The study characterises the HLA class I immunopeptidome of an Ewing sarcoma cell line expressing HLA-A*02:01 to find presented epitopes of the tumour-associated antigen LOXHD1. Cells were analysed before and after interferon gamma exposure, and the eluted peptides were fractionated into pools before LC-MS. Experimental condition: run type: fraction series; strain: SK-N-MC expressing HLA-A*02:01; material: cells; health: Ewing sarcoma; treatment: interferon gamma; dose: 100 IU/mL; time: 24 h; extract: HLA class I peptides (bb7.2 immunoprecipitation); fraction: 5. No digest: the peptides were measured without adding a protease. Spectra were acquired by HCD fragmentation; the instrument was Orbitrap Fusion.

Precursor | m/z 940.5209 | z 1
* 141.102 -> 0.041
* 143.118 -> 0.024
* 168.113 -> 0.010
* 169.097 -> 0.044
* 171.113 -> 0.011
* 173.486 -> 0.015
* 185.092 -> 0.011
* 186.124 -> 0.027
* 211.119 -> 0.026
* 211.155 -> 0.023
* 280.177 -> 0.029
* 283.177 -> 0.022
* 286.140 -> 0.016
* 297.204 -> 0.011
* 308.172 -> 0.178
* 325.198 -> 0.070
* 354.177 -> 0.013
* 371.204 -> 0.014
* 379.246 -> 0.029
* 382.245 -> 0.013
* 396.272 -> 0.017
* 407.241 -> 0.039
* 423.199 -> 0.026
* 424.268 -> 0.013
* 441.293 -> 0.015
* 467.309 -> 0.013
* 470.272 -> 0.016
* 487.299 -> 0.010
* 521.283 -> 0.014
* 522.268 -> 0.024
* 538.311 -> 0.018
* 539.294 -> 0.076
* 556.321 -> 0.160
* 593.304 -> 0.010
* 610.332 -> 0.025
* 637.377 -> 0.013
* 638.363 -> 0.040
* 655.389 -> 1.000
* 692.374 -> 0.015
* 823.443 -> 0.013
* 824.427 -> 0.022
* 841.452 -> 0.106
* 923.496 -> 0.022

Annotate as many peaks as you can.
y4 at 487.299 | y6 at 655.389 | b2 at 171.113 | b3 at 286.140 | b6 at 610.332 | b8 at 823.443 | y4-NH3 at 470.272 | y6-NH3 at 638.363 | b6-NH3 at 593.304 | b7-NH3 at 692.374 | a2 at 143.118 | prec-NH3 at 923.496 | int. PA-CO at 141.102 | int. PA at 169.097 | int. PAR at 325.198 | int. PARV at 424.268 | int. PARVN at 538.311

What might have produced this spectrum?
GLDPARVNV
Confidence: 0.99

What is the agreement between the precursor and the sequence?
Calculated m/z 940.5211 implies an error of -0.2 ppm.

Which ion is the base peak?
Ion y6 is the peak at m/z 655.389: the last 6 residues (PARVNV), charge 1+.

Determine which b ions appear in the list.
b2, b3, b6 and b8.